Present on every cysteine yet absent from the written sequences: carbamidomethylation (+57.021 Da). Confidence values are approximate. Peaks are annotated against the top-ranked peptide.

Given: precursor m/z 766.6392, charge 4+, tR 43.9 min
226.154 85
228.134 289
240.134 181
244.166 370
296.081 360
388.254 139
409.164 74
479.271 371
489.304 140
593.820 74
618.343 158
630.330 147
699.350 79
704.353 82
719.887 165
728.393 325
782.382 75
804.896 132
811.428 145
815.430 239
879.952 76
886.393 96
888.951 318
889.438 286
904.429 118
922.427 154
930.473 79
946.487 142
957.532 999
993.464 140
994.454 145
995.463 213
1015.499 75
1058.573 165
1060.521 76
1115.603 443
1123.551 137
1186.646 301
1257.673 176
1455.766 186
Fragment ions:
mz,ion
388.254,y4
489.304,y5
618.343,y6
957.532,y9
479.271,y9++
1058.573,y10
1115.603,y11
1186.646,y12
593.820,y12++
1257.673,y13
1455.766,y15
728.393,y15++
815.430,y17++
888.951,y18++
228.134,b2
889.438,b7
804.896,b14++
719.887,y15-NH3++
879.952,y18-H2O++
1015.499,y21-NH3++
930.473,b17-H2O++
Proposed peptides: {"NIKSMWEKGNVFSSPTAAGTPNKETAGLK": 0.90}
Modified residues: none
Formula: C134H215N37O43S
Precursor error: -7.1 ppm
Share of listed intensity explained: 65%
Backbone bonds with an ion: 13 of 28
Protein's organism: Homo sapiens

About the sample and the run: Derived from Homo sapiens. Sample conditions: clinical group: rheumatoid arthritis; material: CD14+ monocytes; method: LC-MS/MS Q Exactive. Proteolysis was carried out with trypsin. Fragmentation technique: HCD.